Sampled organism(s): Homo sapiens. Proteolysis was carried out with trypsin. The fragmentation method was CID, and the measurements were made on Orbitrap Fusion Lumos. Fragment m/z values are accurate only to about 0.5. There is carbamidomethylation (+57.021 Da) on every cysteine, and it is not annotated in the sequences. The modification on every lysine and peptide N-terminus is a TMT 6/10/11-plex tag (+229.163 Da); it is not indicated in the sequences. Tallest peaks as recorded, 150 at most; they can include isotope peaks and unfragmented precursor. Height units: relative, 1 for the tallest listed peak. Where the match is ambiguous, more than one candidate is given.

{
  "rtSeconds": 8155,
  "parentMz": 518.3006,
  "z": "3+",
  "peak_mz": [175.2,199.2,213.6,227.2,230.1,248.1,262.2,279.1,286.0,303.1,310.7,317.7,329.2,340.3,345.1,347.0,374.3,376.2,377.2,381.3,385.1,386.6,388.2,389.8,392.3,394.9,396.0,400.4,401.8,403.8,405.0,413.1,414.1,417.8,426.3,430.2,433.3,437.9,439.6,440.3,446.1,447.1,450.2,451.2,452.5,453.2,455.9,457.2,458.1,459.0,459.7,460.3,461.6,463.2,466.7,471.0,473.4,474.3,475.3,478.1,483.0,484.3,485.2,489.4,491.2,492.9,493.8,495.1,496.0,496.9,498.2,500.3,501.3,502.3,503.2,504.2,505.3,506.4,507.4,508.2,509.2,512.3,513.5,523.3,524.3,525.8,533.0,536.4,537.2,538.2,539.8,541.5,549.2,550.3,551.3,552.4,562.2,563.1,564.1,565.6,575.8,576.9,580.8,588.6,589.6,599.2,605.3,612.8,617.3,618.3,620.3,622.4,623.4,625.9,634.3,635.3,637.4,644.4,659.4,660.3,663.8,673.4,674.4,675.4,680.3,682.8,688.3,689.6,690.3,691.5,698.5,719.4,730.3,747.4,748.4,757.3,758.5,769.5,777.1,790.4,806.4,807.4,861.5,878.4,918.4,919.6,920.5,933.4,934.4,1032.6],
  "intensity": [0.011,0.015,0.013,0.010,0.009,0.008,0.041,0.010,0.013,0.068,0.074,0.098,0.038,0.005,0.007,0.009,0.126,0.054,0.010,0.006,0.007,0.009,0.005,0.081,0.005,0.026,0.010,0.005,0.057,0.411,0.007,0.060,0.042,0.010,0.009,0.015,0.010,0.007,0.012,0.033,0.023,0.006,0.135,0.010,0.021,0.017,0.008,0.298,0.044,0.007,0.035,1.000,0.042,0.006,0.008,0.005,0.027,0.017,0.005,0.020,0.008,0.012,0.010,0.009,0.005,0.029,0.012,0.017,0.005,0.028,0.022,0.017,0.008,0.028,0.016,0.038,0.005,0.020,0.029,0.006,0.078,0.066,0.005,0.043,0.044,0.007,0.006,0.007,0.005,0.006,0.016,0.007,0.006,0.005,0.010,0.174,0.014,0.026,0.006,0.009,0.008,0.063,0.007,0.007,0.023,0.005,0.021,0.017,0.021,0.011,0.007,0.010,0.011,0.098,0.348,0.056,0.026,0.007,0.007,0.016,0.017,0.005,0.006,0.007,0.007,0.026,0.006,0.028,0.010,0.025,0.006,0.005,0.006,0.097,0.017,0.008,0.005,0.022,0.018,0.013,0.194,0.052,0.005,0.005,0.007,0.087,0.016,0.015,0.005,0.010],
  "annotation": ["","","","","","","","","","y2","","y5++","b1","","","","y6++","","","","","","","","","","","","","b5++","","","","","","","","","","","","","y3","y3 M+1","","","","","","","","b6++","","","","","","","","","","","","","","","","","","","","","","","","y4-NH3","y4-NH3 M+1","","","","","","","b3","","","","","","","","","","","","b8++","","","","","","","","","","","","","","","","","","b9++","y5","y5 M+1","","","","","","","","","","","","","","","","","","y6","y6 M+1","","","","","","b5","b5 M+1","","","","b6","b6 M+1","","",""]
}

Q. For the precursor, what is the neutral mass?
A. 1551.880 Da. Working: subtract the proton mass 1.00728 from the m/z, then multiply by 3.

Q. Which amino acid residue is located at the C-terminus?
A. R (arginine).

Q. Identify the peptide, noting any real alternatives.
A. VPPPWLIAM(ox)QR
Conf.: near certain, 99%

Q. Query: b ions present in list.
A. b1, b3, b5, b6, b8 and b9.

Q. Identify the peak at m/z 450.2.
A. m/z 450.2, ion y3, the last 3 residues (MQR), charge 1+.

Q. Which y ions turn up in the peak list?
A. y2, y3, y5 and y6.